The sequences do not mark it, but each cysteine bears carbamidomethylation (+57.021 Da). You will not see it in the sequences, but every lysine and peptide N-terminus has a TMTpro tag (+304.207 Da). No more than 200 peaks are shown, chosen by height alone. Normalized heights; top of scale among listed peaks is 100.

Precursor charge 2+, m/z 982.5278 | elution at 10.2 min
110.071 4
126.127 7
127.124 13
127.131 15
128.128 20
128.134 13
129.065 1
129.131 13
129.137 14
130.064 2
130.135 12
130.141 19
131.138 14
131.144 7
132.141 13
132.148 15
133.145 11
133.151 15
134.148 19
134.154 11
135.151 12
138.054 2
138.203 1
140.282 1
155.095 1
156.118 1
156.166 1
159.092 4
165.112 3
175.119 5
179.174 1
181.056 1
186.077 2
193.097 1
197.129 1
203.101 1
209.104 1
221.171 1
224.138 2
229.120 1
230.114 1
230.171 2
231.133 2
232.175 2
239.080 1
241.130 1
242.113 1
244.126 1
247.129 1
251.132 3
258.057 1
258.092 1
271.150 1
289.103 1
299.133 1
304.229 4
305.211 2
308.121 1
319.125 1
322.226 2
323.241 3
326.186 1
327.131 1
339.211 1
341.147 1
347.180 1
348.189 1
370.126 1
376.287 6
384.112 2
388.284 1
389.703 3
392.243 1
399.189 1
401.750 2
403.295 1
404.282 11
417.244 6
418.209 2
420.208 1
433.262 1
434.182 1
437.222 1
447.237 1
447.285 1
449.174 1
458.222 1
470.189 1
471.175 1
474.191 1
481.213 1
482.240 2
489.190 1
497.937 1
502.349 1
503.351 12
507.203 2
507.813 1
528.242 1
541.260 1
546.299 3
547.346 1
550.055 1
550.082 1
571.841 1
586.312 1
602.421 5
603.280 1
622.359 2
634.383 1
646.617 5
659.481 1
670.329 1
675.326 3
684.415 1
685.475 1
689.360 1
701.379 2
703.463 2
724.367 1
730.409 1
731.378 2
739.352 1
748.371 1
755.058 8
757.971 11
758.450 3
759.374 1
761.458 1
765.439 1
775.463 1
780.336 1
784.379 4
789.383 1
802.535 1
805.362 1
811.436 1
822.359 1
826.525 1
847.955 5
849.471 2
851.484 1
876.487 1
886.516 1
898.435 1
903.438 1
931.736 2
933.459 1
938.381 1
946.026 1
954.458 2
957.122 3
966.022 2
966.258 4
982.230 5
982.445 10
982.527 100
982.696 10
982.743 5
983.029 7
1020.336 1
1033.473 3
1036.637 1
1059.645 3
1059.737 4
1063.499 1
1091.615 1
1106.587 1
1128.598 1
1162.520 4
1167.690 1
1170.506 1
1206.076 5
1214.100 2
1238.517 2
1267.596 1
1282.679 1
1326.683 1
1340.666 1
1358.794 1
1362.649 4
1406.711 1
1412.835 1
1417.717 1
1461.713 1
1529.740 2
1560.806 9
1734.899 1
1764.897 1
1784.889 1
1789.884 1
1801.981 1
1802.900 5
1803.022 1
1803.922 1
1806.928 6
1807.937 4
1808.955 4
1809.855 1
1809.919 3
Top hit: VVVTVEQTEEELER
Reliability: confident
Alternatives: none found
Chemical formula: C78[13C]7H143N19[15N]2O31 | Theoretical neutral mass: 1963.0434 Da | Precursor mass error: -1.2 ppm | Explained intensity: 59% | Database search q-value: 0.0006 | Taxon: Homo sapiens | Measured neutral mass: 1963.041 Da | Order not fixed by the main ion series: T8-E9, L12-E13
What each peak is: 126.127 tag reporter, 127.124 tag reporter, 127.131 tag reporter, 128.128 tag reporter, 128.134 tag reporter, 129.131 tag reporter, 129.137 tag reporter, 130.135 tag reporter, 130.141 tag reporter, 131.138 tag reporter, 131.144 tag reporter, 132.141 tag reporter, 132.148 tag reporter, 133.145 tag reporter, 133.151 tag reporter, 134.148 tag reporter, 134.154 tag reporter, 135.151 tag reporter, 175.119 y1, 376.287 a1, 404.282 b1, 417.244 y3, 458.222 internal-TVEQ, 503.351 b2, 546.299 y4, 602.421 b3, 675.326 y5, 703.463 b4, 802.535 b5, 982.527 precursor++, 983.029 precursor++ M+1, 1033.473 y8, 1059.645 b7, 1162.520 y9, 1362.649 y11, 1461.713 y12, 1560.806 y13

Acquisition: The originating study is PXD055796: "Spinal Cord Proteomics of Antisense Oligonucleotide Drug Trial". Species: Homo sapiens. Sample conditions: run type: fraction series; material: spinal cord tissue; extract: high-pH reversed-phase peptide fraction; fraction: 43. The sample was digested using trypsin. Instrument used: Orbitrap Astral. Fragmentation used: HCD.